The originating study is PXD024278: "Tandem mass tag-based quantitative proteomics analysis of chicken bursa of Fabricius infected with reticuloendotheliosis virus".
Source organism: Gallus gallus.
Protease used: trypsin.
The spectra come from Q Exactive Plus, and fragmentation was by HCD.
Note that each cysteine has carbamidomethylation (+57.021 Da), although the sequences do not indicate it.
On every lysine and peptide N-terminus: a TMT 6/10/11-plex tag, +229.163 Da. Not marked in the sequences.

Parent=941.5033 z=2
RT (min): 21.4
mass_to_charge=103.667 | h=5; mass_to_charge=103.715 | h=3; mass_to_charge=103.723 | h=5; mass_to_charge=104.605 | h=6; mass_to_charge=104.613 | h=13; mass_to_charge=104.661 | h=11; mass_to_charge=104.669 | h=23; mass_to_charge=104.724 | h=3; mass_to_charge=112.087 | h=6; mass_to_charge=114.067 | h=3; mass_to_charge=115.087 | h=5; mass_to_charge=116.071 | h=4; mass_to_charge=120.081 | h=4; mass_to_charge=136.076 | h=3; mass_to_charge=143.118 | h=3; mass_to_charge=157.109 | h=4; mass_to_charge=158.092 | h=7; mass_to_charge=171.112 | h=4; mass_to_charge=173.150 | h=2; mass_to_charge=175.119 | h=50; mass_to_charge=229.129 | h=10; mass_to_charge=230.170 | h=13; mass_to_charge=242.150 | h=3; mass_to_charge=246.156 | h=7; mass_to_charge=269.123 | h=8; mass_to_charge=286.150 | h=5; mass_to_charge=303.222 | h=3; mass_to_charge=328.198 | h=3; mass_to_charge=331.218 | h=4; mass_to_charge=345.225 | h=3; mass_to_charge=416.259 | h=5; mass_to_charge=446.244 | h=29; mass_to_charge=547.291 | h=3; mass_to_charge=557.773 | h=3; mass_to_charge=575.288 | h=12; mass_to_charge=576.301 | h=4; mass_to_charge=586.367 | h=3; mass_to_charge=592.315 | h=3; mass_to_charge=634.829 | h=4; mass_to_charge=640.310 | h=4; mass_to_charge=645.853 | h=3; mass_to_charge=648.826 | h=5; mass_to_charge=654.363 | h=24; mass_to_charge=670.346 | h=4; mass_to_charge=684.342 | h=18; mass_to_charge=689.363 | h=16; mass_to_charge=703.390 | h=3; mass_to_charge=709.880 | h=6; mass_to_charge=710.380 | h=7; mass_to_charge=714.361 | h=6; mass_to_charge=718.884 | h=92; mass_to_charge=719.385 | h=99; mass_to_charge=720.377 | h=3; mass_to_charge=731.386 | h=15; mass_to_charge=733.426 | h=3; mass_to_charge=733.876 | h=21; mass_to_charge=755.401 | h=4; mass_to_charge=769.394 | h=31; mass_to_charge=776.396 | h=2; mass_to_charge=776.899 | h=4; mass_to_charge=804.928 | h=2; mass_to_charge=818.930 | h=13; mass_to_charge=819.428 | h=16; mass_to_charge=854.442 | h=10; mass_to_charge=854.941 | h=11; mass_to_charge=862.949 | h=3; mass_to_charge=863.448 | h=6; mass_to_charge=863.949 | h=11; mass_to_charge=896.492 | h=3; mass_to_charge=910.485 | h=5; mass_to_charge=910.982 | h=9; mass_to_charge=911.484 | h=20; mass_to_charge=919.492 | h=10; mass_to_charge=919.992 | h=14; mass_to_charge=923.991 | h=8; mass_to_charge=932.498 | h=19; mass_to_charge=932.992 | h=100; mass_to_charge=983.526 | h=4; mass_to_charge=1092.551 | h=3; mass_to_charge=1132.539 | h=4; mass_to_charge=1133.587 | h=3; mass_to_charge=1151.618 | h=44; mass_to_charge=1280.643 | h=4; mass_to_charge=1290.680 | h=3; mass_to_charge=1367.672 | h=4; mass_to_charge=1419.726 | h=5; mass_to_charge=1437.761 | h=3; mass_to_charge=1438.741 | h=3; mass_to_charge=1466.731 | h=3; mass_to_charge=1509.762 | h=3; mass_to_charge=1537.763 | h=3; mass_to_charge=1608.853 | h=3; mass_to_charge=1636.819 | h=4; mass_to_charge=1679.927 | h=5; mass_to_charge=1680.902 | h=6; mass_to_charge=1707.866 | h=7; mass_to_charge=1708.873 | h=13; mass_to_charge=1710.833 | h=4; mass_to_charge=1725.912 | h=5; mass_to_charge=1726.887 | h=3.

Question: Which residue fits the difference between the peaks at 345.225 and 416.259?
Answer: The spacing comes out at 71.034. That corresponds to alanine (A), residue mass 71.037.

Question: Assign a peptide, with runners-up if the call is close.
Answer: {"TDERPASYFAVAVAR": "99%"}

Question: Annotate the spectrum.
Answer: 112.09: R-NH3 immonium | 120.08: F immonium | 136.08: Y immonium | 143.12: internal-AV-CO | 157.11: y(1)-H2O | 158.09: y(1)-NH3 | 171.11: internal-AV | 175.12: y(1) | 229.13: y(2)-NH3 | 230.17: intact tag | 242.15: internal-AVA | 246.16: y(2) | 286.15: internal-ER | 303.22: a(1) | 328.20: y(3)-NH3 | 331.22: b(1) | 345.23: y(3) | 416.26: y(4) | 446.24: b(2) | 547.29: a(3) | 575.29: b(3) | 586.37: y(6) | 640.31: b(9)-NH3²⁺ | 645.85: y(12)-NH3²⁺ | 648.83: b(9)²⁺ | 654.36: y(12)²⁺ | 684.34: b(10)²⁺ | 703.39: a(4) | 709.88: y(13)-H2O²⁺ | 710.38: y(13)-NH3²⁺ | 714.36: b(4)-NH3 | 718.88: y(13)²⁺ | 719.39: y(13)²⁺ M+1 | 731.39: b(4) | 733.43: y(7) | 733.88: b(11)²⁺ | 769.39: b(12)²⁺ | 776.40: y(14)²⁺ | 776.90: y(14)²⁺ M+1 | 818.93: b(13)²⁺ | 819.43: b(13)²⁺ M+1 | 854.44: b(14)²⁺ | 854.94: b(14)²⁺ M+1 | 896.49: y(8) | 932.50: p-H2O²⁺ | 932.99: p-NH3²⁺ | 983.53: y(9) | 1132.54: b(8)-NH3 | 1151.62: y(11) | 1290.68: y(12)-NH3 | 1367.67: b(10) | 1419.73: y(13)-NH3 | 1438.74: a(11) | 1466.73: b(11) | 1537.76: b(12) | 1707.87: b(14) | 1708.87: b(14) M+1

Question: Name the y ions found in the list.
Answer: y1, y2, y3, y4, y6, y7, y8, y9, y11, y12, y13 and y14.